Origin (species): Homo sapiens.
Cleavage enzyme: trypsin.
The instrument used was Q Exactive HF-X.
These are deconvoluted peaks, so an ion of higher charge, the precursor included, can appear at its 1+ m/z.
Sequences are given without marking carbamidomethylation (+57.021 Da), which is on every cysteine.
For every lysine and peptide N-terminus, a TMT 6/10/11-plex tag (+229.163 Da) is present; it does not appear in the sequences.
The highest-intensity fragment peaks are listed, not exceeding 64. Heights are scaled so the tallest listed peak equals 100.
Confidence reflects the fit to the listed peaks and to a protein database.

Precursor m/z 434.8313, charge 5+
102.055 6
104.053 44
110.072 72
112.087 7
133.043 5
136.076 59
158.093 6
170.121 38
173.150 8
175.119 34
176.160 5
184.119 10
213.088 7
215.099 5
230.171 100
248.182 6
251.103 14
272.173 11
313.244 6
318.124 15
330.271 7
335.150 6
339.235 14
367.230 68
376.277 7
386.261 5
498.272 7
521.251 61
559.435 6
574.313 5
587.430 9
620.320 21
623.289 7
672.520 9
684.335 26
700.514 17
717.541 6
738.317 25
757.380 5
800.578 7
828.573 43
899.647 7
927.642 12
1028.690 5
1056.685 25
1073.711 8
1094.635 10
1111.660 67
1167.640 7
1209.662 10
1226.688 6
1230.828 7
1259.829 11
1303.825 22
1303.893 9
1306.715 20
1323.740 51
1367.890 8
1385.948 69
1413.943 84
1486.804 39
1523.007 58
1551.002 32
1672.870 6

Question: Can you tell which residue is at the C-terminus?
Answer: Arginine, i.e. R.

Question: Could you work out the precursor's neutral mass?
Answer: Taking the proton mass 1.00728 off the m/z and then multiplying by 5 gives 2169.120 Da.

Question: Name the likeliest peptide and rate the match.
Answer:
* HMADYPDYKYRPR, 0.99

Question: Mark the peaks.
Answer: 104.053 imm. M, 110.072 imm. H, 112.087 imm. R-NH3, 136.076 imm. Y, 158.093 y1-NH3, 175.119 y1, 184.119 b1²⁺, 213.088 int PD, 230.171 intact tag, 272.173 y2, 339.235 a1, 367.230 b1, 498.272 b2, 574.313 y4-NH3, 684.335 b4, 1094.635 y6-NH3, 1111.660 y6, 1209.662 y7-NH3, 1226.688 y7, 1306.715 y8-NH3, 1323.740 y8, 1486.804 y9, 1672.870 y11

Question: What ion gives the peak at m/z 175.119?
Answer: The ion observed at m/z 175.119 is y1. It represents the last residue (R), charge 1+.

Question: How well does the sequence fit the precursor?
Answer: The theoretical value, m/z 434.8312, yields a relative error of +0.3 ppm.

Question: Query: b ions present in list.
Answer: b1, b2 and b4.